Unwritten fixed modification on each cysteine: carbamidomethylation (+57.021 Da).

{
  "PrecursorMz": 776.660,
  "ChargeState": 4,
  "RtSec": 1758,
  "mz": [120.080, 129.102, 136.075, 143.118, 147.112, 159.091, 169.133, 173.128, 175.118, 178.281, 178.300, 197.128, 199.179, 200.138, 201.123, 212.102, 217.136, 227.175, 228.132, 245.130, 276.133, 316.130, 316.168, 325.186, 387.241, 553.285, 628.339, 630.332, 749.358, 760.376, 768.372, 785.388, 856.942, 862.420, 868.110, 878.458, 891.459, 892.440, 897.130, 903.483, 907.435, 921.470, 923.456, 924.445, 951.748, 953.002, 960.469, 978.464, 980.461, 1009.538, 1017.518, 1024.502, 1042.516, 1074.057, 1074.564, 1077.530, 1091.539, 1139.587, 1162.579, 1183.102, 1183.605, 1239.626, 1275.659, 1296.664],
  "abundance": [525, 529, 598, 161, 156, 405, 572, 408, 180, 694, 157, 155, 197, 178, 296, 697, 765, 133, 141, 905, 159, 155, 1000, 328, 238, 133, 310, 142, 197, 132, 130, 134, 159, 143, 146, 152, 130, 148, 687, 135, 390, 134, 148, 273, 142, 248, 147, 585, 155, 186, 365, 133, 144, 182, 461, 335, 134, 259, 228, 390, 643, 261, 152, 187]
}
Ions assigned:
| m/z | ion |
|---|---|
| 129.10 | y1-H2O |
| 147.11 | y1 |
| 159.09 | imm W |
| 217.14 | a2 |
| 245.13 | b2 |
| 316.17 | b3 |
| 325.19 | int PNL |
| 749.36 | y6 |
| 897.13 | y24+++ |
| 953.00 | y17++ |
| 1017.52 | y18++ |
| 1074.06 | y19++ |
| 1074.56 | y19++ iso1 |
| 1091.54 | y9 |
| 1139.59 | y20++ |
| 1162.58 | y10 |
| 1183.10 | y21++ |
| 1183.61 | y21++ iso1 |
| 1275.66 | y11 |
| 1296.66 | y23++ |
First choice: LMAVPNLSMLETVDSVKLADKVNSSWQK
Estimated probability: 0.99
Also possible: n/a
Mods: none
Chemical formula: C136H227N35O43S2
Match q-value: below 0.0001
Protein: Pyridoxal phosphate homeostasis protein (Plpbp, Q9Z2Y8)
Residues: 105-132
Taxon: Mus musculus
Neutral mass: 3102.611 Da

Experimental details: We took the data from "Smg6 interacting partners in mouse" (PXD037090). Species of origin: Mus musculus. Enzyme used for proteolysis: trypsin. Recorded with HCD fragmentation (instrument: LTQ Orbitrap Elite).